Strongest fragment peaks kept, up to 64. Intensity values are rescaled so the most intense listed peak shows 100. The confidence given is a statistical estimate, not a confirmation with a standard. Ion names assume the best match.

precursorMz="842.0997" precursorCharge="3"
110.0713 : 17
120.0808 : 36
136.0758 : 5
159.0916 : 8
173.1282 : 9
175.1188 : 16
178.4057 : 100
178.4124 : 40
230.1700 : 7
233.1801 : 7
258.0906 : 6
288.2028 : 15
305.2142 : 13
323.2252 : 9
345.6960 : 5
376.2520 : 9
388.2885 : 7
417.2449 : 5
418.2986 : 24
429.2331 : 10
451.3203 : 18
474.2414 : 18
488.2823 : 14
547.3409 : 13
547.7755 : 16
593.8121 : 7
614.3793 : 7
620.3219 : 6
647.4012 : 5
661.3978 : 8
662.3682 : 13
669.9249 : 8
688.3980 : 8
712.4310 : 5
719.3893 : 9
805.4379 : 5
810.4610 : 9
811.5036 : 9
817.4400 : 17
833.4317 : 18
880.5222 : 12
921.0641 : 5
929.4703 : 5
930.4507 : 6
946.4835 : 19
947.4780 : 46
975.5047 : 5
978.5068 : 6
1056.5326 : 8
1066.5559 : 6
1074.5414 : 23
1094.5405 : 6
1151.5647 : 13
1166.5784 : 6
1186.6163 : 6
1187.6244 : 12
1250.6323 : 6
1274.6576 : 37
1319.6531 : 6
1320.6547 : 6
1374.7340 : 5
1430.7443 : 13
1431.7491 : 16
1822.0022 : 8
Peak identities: y1 175.1188 | y2 288.2028 | y3 417.2449 | y4 488.2823 | y6 688.3980 | y7 817.4400 | y8 946.4835 | y9 1074.5414 | y10 1187.6244 | y11 1274.6576 | y13 1430.7443 | b1 418.2986 | b2 547.3409 | b3 662.3682 | b4 719.3893 | b5 833.4317 | b6 947.4780 | b7 1094.5405 | b8 1151.5647 | b9 1250.6323 | y9-H2O 1056.5326 | b6-H2O 929.4703 | b6-NH3 930.4507 | b10-H2O 1319.6531 | a5 805.4379 | imm(F) 120.0808 | intact tag 305.2142 | b10-H2O isotope 1320.6547 | y13 isotope 1431.7491
Likeliest peptide: [TMTpro]-IEDGNNFGVSIQEETVAELR, probability 99%
Theoretical neutral mass: 2523.2778 Da; Precursor error: -0.2 ppm; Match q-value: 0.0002; Taxon: Homo sapiens; Observed mass: 2523.277 Da

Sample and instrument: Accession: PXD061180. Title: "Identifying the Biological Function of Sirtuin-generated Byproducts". The sample was prepared from Homo sapiens. Conditions of this sample: strain: HCT116; material: cell lysate; extract: soluble fraction after 48-58 °C heat gradient; multiplexed treatments: water control, O-acetyl-ADP-ribose, ADP-ribose, nicotinamide, NAD, AMP (1 mM each). The protein sample was treated with trypsin for digestion. Acquisition: HCD on Orbitrap Fusion Lumos.